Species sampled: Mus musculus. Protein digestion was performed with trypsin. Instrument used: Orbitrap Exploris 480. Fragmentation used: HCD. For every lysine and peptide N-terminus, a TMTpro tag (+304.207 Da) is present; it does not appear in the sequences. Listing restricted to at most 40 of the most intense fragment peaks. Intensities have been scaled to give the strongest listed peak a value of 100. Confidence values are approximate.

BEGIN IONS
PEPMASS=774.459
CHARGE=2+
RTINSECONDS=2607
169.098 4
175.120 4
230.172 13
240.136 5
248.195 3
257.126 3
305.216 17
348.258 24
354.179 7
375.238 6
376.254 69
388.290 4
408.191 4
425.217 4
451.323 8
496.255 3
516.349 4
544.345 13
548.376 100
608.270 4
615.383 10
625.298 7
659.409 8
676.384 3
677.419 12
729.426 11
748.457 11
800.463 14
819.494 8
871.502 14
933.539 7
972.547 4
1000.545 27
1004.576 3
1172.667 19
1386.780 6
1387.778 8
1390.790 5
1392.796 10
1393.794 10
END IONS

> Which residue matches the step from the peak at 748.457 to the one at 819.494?
The match is alanine (A): gap 71.037, residue mass 71.037.

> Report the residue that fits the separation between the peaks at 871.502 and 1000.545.
The step is 129.043; glutamate (E) has residue mass 129.043 and matches it.

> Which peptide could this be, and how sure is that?
APAANAAEPK
Probability correct: 0.99
Alternatives: none close

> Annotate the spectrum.
mz,ion
169.098,internal-PA
240.136,internal-PAA
257.126,internal-AAN
305.216,cleaved tag
348.258,a1
354.179,internal-PAAN
376.254,b1
425.217,internal-PAANA
451.323,y1
496.255,internal-PAANAA
516.349,a3
544.345,b3
548.376,y2
615.383,b4
659.409,y3-H2O
677.419,y3
729.426,b5
748.457,y4
800.463,b6
819.494,y5
871.502,b7
933.539,y6
972.547,a8
1000.545,b8
1004.576,y7
1172.667,y9

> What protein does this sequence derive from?
Inositol polyphosphate-5-phosphatase F (Inpp5f, A0A0J9YU13), residues 14 to 23.